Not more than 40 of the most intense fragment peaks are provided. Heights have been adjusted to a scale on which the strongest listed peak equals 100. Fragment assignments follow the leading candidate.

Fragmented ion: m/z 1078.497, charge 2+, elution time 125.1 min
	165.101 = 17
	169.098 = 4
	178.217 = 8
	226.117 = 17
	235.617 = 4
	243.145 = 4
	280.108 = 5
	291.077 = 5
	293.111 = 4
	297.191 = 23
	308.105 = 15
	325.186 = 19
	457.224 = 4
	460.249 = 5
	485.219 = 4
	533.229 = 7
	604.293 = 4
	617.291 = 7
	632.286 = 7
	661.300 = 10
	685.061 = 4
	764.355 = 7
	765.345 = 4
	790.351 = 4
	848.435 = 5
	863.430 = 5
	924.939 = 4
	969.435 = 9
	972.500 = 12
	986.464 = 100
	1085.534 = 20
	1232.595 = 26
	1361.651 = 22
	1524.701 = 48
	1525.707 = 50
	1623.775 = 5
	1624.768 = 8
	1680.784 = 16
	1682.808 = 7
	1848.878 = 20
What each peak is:
661.300: y(6)
790.351: y(7)
986.464: y(9)
1085.534: y(10)
1232.595: y(11)
1361.651: y(12)
1524.701: y(13)
1848.878: y(17)
924.939: y(17) 2+
308.105: b(2)
632.286: b(6)
1623.775: b(14)
1680.784: b(15)
969.435: y(9)-NH3
485.219: y(9)-NH3 2+
280.108: a(2)
169.098: PA internal
226.117: PAG internal
293.111: YE internal
325.186: PAGV internal
617.291: PAGVYE internal
1525.707: y(13) isotope
1624.768: b(14) isotope
Leading candidate: FC[Carbamidomethyl]PAGVYEFVPVEQGD[Dehydrated]GFR
Conf.: moderate
Precursor neutral mass: 2154.979 Da

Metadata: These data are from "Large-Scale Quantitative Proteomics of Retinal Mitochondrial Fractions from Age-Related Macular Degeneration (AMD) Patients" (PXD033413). Biological source: Homo sapiens. Cleaved with trypsin. Data were collected on Orbitrap Fusion Lumos.